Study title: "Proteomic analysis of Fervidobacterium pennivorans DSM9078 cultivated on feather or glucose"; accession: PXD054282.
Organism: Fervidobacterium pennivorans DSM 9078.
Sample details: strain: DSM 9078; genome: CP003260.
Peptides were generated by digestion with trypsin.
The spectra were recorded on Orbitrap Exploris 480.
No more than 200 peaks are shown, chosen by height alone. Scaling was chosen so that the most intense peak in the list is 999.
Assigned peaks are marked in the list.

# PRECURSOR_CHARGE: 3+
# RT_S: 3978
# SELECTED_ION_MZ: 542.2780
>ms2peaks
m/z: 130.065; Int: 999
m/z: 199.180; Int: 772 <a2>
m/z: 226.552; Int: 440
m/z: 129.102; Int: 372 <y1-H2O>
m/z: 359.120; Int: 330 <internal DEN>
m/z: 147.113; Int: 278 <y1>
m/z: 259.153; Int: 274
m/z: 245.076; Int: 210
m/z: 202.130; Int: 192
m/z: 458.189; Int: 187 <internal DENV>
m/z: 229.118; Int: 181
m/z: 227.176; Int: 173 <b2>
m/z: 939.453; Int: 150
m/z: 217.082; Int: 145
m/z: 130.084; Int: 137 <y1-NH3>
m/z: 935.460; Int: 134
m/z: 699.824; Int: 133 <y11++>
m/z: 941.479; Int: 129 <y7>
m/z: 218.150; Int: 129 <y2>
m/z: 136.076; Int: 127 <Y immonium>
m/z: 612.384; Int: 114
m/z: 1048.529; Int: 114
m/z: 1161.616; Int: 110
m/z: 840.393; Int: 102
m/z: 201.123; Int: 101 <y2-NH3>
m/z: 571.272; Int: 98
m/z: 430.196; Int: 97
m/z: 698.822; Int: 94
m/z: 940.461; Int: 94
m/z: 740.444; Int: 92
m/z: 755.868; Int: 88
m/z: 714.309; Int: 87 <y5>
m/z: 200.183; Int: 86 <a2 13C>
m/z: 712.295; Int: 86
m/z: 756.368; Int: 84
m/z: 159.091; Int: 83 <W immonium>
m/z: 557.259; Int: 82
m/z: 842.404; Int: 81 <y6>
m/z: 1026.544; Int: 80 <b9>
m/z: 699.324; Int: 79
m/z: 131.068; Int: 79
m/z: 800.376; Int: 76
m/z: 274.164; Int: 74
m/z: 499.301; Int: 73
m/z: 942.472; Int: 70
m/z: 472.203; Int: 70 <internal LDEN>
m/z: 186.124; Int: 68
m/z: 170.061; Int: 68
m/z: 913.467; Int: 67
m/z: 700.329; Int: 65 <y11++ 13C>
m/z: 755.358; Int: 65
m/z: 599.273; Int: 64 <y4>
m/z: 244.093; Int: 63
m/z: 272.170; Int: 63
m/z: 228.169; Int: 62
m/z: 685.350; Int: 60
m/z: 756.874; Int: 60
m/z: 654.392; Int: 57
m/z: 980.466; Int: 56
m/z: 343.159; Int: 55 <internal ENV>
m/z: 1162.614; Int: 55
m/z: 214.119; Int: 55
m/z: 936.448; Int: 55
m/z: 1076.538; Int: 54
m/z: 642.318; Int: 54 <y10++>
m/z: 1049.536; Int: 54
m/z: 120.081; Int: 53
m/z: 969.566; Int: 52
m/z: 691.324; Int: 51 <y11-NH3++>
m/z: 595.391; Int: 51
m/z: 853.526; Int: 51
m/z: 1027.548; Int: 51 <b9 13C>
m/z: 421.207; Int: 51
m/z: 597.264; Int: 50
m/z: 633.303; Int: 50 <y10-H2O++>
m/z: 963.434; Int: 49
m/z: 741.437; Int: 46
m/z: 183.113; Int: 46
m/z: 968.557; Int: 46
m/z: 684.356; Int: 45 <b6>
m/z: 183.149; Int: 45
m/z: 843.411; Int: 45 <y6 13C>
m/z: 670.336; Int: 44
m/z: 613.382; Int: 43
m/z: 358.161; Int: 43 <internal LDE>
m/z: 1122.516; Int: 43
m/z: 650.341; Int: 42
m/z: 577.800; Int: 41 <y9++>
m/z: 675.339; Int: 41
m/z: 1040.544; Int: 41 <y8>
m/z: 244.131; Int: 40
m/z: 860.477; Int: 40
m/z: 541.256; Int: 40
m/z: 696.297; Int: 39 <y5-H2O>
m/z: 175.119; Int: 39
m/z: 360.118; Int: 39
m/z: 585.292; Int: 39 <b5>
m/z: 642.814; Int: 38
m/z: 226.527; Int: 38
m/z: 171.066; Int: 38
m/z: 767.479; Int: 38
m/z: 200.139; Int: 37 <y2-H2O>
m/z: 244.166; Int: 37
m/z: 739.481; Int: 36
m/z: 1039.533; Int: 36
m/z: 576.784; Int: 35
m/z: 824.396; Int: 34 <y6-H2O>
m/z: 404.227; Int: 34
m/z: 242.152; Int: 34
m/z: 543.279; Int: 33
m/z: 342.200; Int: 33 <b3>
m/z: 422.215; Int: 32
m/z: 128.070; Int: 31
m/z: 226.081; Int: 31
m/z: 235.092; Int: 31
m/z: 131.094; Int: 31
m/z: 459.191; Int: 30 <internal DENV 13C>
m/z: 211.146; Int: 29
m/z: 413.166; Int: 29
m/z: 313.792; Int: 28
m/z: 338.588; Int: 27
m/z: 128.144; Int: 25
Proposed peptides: {"ILDENVVKDYW(diox)AK": 0.75, "other": 0.25}